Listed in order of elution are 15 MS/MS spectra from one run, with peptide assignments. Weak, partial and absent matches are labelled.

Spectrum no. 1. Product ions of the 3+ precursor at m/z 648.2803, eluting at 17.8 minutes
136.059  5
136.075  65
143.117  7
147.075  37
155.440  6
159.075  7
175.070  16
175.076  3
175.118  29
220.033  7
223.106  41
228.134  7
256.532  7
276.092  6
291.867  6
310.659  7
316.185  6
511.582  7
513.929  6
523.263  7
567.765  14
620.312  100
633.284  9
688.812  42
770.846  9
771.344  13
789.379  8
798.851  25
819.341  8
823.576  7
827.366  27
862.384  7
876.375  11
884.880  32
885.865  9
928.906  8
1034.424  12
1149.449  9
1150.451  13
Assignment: SSN[Deamidated]GGYNQGGREDPYANR [probable]
Peak annotations:
imm(Y)	136.08
a2	147.08
b2	175.07
y1	175.12
y5(2+)	310.66
y4	523.26
y10(2+)	567.77
y5	620.31
y12(2+)	688.81
y14(2+)	798.85
y15(2+)	827.37
y16-NH3(2+)	876.38
y16(2+)	884.88

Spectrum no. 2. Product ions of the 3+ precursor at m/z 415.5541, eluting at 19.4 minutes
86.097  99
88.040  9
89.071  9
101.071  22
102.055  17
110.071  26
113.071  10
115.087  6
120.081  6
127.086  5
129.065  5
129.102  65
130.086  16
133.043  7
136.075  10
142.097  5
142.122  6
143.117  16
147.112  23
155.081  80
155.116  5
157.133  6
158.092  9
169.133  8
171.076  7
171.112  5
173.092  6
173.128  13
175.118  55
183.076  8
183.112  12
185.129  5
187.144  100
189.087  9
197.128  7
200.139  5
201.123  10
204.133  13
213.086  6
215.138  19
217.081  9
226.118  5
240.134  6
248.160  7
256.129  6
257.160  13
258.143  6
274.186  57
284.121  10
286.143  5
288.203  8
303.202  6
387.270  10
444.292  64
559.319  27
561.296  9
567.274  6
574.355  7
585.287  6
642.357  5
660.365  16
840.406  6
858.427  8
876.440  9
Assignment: IDAVTADD[Carbamidomethyl]LVR [uncertain]; alternatively [Carbamidomethyl]-IDAVTADDLVR [outside chance]
The fragments leave the site open.
Peak annotations (first sequence):
imm(L/I)	86.10
imm(D)	88.04
y1-NH3	158.09
y1	175.12
a2	201.12
y2-NH3	257.16
y2	274.19
y3	387.27
y4	559.32

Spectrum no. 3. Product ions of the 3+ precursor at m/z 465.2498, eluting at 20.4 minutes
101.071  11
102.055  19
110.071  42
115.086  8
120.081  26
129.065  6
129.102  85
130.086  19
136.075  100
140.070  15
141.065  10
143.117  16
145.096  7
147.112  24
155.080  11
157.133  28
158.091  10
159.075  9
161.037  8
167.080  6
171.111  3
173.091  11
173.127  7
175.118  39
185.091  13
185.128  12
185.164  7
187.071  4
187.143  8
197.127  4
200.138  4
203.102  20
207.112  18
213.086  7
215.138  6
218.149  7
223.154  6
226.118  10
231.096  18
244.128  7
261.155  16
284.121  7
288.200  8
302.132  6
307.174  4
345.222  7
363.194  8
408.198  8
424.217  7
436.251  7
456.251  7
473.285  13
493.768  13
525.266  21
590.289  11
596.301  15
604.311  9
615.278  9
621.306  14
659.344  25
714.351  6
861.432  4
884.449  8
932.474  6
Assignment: AHQAVGGIGEQGLR as its M+1 isotope [secure]
Peak annotations:
imm(Q)	101.07
imm(E)	102.06
imm(H)	110.07
y1-NH3	158.09
y1	175.12
y2	288.20
y3	345.22
b4	408.20
y4-NH3	456.25
y4	473.29
b7	621.31
y6	659.34

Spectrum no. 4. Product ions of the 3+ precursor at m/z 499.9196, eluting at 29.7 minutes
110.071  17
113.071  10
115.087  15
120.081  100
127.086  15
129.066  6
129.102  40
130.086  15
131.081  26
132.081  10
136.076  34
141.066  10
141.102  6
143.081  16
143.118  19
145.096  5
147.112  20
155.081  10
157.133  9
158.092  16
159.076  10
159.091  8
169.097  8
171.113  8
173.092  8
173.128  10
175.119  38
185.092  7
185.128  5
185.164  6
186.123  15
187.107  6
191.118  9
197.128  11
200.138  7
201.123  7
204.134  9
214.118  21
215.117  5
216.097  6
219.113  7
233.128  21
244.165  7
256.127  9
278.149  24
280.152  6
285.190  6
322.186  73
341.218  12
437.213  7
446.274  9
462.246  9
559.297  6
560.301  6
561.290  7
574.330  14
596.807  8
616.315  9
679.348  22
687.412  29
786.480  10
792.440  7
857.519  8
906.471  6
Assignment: [Carbamidomethyl]-TFATNNINKDFR [probable]
Peak annotations:
imm(F)	120.08
a1	131.08
y1-NH3	158.09
b1	159.08
y1	175.12
y3(2+)	219.11
a2	278.15
y2	322.19
y3	437.21
y9(2+)	561.29
y10(2+)	596.81
y5	679.35
y6	792.44
y7	906.47

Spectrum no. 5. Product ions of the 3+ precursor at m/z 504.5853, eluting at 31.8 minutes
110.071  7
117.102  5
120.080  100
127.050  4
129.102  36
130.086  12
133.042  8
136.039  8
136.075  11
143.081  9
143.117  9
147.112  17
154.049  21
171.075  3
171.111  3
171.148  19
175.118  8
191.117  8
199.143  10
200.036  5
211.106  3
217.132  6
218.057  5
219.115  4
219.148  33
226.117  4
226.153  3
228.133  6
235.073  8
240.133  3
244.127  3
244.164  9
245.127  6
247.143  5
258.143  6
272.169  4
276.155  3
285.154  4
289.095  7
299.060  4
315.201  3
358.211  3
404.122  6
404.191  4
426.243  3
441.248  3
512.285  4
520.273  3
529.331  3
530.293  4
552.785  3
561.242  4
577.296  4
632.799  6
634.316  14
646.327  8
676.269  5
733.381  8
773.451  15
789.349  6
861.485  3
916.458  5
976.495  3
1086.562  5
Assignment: FVC[Carbamidomethyl]GADKVGGPFEK as its M+1 isotope [secure]
Peak annotations:
imm(F)	120.08
y1-H2O	129.10
y1-NH3	130.09
imm(C(cam))	133.04
y1	147.11
int. PF-CO	217.13
int. C[Carbamidomethyl]G	218.06
a2	219.15
int. DK	244.13
int. PF	245.13
b2	247.14
y2-H2O	258.14
y2	276.16
int. C[Carbamidomethyl]GA	289.10
int. C[Carbamidomethyl]GAD	404.12
y4	520.27
y11(2+)	552.79
y5	577.30
y12(2+)	632.80
y6	634.32
y7	733.38
y8	861.49
y9	976.50

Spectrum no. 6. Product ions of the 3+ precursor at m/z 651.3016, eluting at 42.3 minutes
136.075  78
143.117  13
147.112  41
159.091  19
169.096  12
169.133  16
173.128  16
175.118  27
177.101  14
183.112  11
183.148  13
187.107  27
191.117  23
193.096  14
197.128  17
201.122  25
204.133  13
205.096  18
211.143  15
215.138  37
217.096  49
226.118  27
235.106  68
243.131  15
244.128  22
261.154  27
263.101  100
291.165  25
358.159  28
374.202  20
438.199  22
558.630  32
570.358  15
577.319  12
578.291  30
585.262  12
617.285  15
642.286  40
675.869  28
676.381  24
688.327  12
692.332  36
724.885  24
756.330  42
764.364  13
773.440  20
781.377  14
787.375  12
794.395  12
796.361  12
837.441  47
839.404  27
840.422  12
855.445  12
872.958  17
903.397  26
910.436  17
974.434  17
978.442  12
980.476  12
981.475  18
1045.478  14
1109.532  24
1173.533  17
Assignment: FDVSSDKGAAAFNGFM[Oxidation]GSK [secure]
Peak annotations:
y1	147.11
a2	235.11
b2	263.10
y3	291.17
y4-CH4SO	374.20
y4	438.20
y6-CH4SO	578.29
y5	585.26
y6	642.29
y7-CH4SO	692.33
y7	756.33
y8-CH4SO	839.40
y8	903.40
y9-CH4SO	910.44
y9	974.43
b10	978.44
y10-CH4SO	981.48
y10	1045.48
y12-CH4SO	1109.53
y12	1173.53

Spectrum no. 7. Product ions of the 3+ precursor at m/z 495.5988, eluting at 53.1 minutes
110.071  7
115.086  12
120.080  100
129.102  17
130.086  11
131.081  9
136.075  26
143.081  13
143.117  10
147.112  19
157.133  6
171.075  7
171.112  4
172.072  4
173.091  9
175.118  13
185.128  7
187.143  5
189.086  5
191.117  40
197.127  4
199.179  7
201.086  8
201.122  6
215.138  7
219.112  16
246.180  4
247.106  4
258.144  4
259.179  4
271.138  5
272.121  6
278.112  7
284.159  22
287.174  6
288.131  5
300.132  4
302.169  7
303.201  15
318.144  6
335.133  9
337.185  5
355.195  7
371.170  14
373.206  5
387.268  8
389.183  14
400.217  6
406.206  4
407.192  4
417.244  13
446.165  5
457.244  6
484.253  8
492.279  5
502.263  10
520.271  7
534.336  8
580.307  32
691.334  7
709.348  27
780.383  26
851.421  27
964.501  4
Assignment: AFSTLIAAEYNGVK as its M+1 isotope [secure]
Peak annotations:
int. AA-CO	115.09
imm(F)	120.08
y1-H2O	129.10
y1-NH3	130.09
imm(Y)	136.08
int. AA	143.08
y1	147.11
int. IA-CO	157.13
int. ST-H2O	171.08
int. NG	172.07
int. AE-CO	173.09
int. IA	185.13
int. TL-CO	187.14
int. ST	189.09
a2	191.12
int. TL-H2O	197.13
int. AE	201.09
int. TL	215.14
b2	219.11
y2	246.18
int. NGV	271.14
int. AAE	272.12
int. YN	278.11
int. STL-H2O	284.16
b3-H2O	288.13
int. STL	302.17
y3	303.20
int. YNG	335.13
b4-H2O	389.18
y4-NH3	400.22
b4	407.19
y4	417.24
a5	492.28
b5-H2O	502.26
b5	520.27
y5	580.31
y6-H2O	691.33
y6	709.35
y7	780.38
y8	851.42
y9	964.50

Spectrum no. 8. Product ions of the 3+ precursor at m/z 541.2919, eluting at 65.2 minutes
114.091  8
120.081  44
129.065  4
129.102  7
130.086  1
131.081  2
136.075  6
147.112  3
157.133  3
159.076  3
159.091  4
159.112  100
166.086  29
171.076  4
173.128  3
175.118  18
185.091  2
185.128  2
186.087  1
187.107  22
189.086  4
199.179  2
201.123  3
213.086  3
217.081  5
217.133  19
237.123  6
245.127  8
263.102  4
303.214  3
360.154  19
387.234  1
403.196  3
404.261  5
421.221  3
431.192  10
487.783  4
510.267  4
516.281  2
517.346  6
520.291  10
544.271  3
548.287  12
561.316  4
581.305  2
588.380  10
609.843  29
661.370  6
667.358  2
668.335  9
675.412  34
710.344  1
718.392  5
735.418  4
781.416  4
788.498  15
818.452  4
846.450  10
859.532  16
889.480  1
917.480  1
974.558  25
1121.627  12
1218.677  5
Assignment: SVTDPFDALSALTKR as its M+1 isotope [secure]
Peak annotations:
imm(F)	120.08
int. SA-CO	131.08
int. AL-CO	157.13
int. SA	159.08
a2	159.11
int. VT-CO	173.13
y1	175.12
int. DP-CO	185.09
int. AL	185.13
b2	187.11
int. TD-CO	189.09
int. VT	201.12
int. DP	213.09
int. TD	217.08
int. PF-CO	217.13
int. PF	245.13
int. FD	263.10
y2	303.21
int. DPF	360.15
y3-NH3	387.23
y3	404.26
int. PFDA	431.19
y9(2+)	487.78
y4	517.35
int. PFDAL	544.27
y10(2+)	561.32
y5	588.38
y11(2+)	609.84
y12(2+)	667.36
y6	675.41
y7	788.50
y8	859.53
y9	974.56
y10	1121.63
y11	1218.68

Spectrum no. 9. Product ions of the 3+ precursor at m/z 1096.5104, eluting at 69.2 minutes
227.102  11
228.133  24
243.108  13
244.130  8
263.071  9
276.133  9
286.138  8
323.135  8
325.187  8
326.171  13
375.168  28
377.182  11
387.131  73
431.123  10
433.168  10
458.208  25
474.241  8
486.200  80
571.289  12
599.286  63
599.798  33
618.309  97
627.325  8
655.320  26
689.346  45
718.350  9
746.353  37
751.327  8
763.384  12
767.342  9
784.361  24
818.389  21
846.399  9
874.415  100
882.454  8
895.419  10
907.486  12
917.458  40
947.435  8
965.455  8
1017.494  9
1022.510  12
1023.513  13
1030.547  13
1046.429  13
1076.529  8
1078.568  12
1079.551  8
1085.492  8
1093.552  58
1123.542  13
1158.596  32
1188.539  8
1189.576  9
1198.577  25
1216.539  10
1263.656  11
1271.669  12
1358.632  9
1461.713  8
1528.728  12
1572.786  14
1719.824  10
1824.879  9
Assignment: C[Carbamidomethyl]PEVLFQPNLC[Carbamidomethyl]GLEM[Oxidation]D[Carbamidomethyl]GIADSTFQTIMK [outside chance]; alternatively C[Carbamidomethyl]PEVLFQPNLC[Carbamidomethyl]GLE[Carbamidomethyl]M[Oxidation]DGIADSTFQTIMK [outside chance]; alternatively C[Carbamidomethyl]PEVLFQPNLC[Carbamidomethyl]GLEM[Oxidation]DGIAD[Carbamidomethyl]STFQTIMK [outside chance]
The fragments leave the site open.
Peak annotations (first sequence):
int. PNL	325.19
int. PEV	326.17
int. TFQ	377.18
b3	387.13
a4	458.21
int. QTIM	474.24
b4	486.20
y10(2+)	571.29
b5	599.29
int. PNLC[Carbamidomethyl]GL	655.32
b6	746.35
b7	874.42
y17(2+)	965.46
b9	1085.49
y10-H2O	1123.54
b10	1198.58
b11	1358.63
b13	1528.73

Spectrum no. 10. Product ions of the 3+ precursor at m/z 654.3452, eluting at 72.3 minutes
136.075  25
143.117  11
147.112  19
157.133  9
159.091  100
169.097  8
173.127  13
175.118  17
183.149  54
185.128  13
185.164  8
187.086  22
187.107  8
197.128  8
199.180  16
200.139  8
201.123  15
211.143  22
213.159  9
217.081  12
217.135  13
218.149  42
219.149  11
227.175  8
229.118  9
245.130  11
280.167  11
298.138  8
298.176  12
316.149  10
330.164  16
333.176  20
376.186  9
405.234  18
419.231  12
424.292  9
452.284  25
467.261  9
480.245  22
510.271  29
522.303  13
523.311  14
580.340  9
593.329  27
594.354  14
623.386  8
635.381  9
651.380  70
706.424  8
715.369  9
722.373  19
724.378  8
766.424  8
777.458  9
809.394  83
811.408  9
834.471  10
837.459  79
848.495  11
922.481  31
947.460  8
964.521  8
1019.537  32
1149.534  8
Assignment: LSDVLAVLAMTMGKPEER as its M+1 isotope [uncertain]
Peak annotations:
a2	173.13
y1	175.12
b2	201.12
b3-H2O	298.14
b3	316.15
y6	715.37
y8	947.46
y10	1149.53

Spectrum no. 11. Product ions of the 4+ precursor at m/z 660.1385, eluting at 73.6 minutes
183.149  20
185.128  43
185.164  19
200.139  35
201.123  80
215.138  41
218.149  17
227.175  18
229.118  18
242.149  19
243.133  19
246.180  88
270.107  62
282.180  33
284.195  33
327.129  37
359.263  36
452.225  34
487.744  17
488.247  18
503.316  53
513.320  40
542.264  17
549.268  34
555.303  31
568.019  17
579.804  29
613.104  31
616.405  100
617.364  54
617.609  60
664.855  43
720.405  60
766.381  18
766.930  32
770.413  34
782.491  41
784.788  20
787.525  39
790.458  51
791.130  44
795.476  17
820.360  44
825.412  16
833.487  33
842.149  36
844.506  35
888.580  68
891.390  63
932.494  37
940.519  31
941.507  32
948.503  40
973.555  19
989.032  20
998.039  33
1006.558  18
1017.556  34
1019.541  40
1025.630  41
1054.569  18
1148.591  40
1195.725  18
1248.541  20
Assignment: IGPGDFLVHHAIALGLHTTTLILVK as its M+1 isotope [probable]
Peak annotations:
int. ALG	242.15
y2	246.18
int. PGD	270.11
int. LGL	284.20
int. GPGD	327.13
y3	359.26
y9(2+)	513.32
b13(2+)	664.86
y15(2+)	782.49
y7	787.53
y22(3+)	790.46
y8	888.58
y9	1025.63
y11	1195.73

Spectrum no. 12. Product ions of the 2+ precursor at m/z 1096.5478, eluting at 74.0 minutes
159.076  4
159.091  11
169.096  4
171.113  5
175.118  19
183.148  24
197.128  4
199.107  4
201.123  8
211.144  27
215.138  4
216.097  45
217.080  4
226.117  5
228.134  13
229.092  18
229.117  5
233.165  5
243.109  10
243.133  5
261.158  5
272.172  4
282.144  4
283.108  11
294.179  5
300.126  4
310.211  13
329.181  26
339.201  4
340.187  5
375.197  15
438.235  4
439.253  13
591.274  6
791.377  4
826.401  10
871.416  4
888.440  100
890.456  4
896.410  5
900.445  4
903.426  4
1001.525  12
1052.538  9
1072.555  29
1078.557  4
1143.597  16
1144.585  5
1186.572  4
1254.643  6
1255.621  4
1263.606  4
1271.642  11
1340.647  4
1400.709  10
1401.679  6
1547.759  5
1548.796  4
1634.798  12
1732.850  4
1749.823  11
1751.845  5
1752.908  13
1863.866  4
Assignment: TNIIDSFEQAAIPTVTDAER as its M+1 isotope [secure]
Peak annotations:
int. PT-CO	171.11
y1	175.12
int. IP-CO	183.15
int. PT	199.11
int. TV	201.12
int. IP	211.14
b2	216.10
int. TD	217.08
int. NI	228.13
int. ID	229.12
b3	329.18
y3	375.20
y5	591.27
y7	791.38
y8-NH3	871.42
y8	888.44
y9	1001.53
y10	1072.56
y11	1143.60
y12-NH3	1254.64
y12	1271.64
b13	1400.71
y14	1547.76
y15	1634.80
y16	1749.82

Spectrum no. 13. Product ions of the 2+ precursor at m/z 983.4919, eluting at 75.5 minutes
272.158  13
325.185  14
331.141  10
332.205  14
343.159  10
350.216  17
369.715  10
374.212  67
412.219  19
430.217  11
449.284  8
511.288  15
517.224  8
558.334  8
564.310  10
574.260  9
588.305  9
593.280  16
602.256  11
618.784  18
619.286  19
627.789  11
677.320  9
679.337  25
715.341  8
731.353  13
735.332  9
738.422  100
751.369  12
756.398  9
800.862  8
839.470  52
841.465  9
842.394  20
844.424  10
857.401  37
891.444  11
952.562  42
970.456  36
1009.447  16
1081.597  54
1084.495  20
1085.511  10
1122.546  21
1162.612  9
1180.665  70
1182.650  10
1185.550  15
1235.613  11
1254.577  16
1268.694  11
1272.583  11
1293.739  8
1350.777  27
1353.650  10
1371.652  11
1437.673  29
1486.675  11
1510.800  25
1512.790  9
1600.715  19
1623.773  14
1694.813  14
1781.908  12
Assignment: [Carbamidomethyl]-ITASVSDLLEEYGVDAAR [uncertain]
Peak annotations:
b2	272.16
b3-H2O	325.19
b4-H2O	412.22
b5-H2O	511.29
y6	588.31
b7	731.35
y7	751.37
b8	844.42
y9	1009.45
y10	1122.55
y11	1235.61
y13	1437.67
y15	1623.77
y16	1694.81

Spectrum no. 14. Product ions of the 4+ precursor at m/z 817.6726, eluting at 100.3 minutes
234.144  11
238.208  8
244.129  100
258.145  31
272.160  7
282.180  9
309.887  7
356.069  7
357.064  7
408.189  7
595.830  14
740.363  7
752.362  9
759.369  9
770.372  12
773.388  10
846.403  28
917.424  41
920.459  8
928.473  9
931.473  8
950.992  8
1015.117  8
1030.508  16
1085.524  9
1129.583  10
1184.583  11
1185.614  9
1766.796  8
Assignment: SGISPFYVSFVLAPLASNASEVIASQYYASK as its M+1 isotope [probable]
Peak annotations:
y2	234.14
b3	258.15
int. LAS	272.16
int. LAP	282.18
int. PFY	408.19
b7	752.36
y6	759.37
y7	846.40
y8	917.42
b9-H2O	920.46
y9	1030.51
b10	1085.52
y10	1129.58
b11	1184.58

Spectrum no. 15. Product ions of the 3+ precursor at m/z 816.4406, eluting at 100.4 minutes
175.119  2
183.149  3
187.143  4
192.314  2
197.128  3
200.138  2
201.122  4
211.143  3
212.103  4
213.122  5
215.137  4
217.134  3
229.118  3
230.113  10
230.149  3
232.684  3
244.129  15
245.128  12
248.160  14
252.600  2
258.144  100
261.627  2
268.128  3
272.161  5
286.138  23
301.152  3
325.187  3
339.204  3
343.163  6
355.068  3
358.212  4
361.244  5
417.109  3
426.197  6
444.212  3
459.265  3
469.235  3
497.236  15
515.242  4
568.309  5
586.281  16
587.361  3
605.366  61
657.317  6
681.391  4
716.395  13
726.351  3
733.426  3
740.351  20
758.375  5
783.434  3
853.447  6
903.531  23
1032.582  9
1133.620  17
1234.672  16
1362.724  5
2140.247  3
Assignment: [Carbamidomethyl]-DIGTAAATILTQTTEGLQPFLTK [uncertain]; alternatively D[Carbamidomethyl]IGTAAATILTQTTEGLQPFLTK [outside chance]
The fragments leave the site open.
Peak annotations (first sequence):
int. TI-CO	187.14
int. TI-H2O	197.13
int. TQ-H2O	212.10
int. TI	215.14
int. PF-CO	217.13
int. TQ	230.11
y2-H2O	230.15
int. TAA	244.13
int. PF	245.13
y2	248.16
a2	258.14
b2-H2O	268.13
int. IGT	272.16
b2	286.14
int. GTAA	301.15
int. LQP	339.20
b3	343.16
y6-H2O(2+)	358.21
y3	361.24
b4-H2O	426.20
b4	444.21
b5-H2O	497.24
b5	515.24
b6	586.28
y5-H2O	587.36
y5	605.37
b7	657.32
y6-NH3	716.40
y6	733.43
b8-H2O	740.35
b8	758.38
b9-H2O	853.45
y8	903.53
y9	1032.58
y10	1133.62
y11	1234.67
y12	1362.72

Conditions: Source species: Phaeodactylum tricornutum. The sample: material: cells. The peptides result from digestion with trypsin. The instrument used was Q Exactive Plus.